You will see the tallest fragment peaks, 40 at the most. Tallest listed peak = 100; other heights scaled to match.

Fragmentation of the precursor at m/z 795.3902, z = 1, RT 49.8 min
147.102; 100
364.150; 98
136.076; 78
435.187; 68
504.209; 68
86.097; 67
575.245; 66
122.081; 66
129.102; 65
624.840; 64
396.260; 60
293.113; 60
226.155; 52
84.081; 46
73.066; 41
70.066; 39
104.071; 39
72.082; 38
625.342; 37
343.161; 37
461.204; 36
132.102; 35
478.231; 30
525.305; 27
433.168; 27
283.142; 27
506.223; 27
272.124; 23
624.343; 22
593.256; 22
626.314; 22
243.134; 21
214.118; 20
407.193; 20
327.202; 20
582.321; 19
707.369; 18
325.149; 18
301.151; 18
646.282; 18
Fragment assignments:
132.10 y1 +L
293.11 b2 +YE
364.15 b3 +A
435.19 b4 +A
506.22 b5 +A
593.26 b6 +S
575.25 b6-H2O
646.28 b7-H2O
407.19 a4
478.23 a5
214.12 int(AAA)
272.12 int(EAA)
301.15 int(AAAS)
343.16 int(EAAA)
86.10 L/I immonium
136.08 Y immonium
Match: YEAAASAL
Reliability: firm
Modified residues: none; Cleavages seen: 6 of 7; Protein: Lamina-associated polypeptide 2, isoform alpha (TMPO, P42166); Measured neutral mass: 794.383 Da

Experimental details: Organism of origin: Homo sapiens. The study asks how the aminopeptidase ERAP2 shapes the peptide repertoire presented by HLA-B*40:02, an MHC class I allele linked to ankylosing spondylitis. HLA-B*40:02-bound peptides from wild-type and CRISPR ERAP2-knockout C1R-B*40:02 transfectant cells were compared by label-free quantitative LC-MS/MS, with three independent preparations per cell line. Conditions of this sample: strain: HMy2.C1R transfected with HLA-B*40:02; material: B lymphoblastoid cells; extract: HLA class I-bound peptides (W6/32 immunoaffinity, acid elution). Prep note: protease digestion skipped. For these measurements the instrument was Q Exactive and fragmentation was done by HCD.